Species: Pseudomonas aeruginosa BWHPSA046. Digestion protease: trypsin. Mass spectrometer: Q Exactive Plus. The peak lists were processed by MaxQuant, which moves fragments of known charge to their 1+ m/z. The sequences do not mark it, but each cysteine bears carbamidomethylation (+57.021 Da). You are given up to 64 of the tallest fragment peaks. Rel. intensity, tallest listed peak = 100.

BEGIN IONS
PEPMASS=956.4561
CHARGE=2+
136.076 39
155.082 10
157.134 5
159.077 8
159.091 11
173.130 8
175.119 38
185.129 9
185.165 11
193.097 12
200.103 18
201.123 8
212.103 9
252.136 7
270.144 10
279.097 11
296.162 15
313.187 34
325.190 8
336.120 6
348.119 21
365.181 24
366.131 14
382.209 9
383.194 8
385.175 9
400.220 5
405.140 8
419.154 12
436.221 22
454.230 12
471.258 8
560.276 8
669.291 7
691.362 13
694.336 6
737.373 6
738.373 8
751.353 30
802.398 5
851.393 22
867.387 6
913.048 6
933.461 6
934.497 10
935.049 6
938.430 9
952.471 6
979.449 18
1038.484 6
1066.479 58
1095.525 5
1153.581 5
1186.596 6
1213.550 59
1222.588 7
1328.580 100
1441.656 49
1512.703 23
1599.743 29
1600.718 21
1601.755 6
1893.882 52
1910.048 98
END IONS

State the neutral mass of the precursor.
Subtract 1.00728 from the m/z and multiply the result by 2: 1910.898 Da.

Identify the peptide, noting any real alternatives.
* QALSALDFSQCACTALR (prob. 99%)

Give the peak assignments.
157.134 [int(AL-CO)] | 159.077 [int(SA)] | 173.130 [int(LS-CO)] | 175.119 [y1] | 185.129 [int(AL)] | 200.103 [b2] | 201.123 [int(LS)] | 296.162 [b3-NH3] | 313.187 [b3] | 382.209 [b4-H2O] | 383.194 [b4-NH3] | 400.220 [b4] | 454.230 [b5-NH3] | 471.258 [b5] | 691.362 [y6] | 851.393 [y7] | 933.461 [b9] | 979.449 [y8] | 1066.479 [y9] | 1213.550 [y10] | 1328.580 [y11] | 1441.656 [y12] | 1512.703 [y13] | 1599.743 [y14]